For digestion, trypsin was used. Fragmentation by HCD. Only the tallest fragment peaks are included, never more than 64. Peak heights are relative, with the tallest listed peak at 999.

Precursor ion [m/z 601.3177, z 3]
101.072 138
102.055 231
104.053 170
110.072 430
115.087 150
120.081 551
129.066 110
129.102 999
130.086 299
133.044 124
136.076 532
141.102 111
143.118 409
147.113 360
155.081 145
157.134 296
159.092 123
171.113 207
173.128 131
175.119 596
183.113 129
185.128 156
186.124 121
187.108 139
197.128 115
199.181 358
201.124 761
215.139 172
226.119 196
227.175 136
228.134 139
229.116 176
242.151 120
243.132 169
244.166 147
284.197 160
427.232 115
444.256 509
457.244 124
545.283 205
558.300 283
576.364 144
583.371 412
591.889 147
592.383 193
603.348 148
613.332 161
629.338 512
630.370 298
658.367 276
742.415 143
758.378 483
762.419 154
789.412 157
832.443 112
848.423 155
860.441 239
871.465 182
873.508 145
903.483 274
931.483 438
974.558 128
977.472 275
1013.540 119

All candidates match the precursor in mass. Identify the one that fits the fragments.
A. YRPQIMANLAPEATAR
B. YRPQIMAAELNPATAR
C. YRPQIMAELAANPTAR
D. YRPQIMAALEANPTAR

Option D.

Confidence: 99%
Peak identities: 175.119 y1, 136.076 imm. Y, 629.338 y6, 444.256 y4, 758.378 y7, 931.483 b8, 630.370 a5, 558.300 y5, 658.367 b5, 903.483 a8, 860.441 b7, 102.055 imm. E, 545.283 b4, 871.465 y8, 104.053 imm. M, 789.412 b6, 101.072 imm. Q, 457.244 b8-H2O++, 1013.540 y10, 427.232 y4-NH3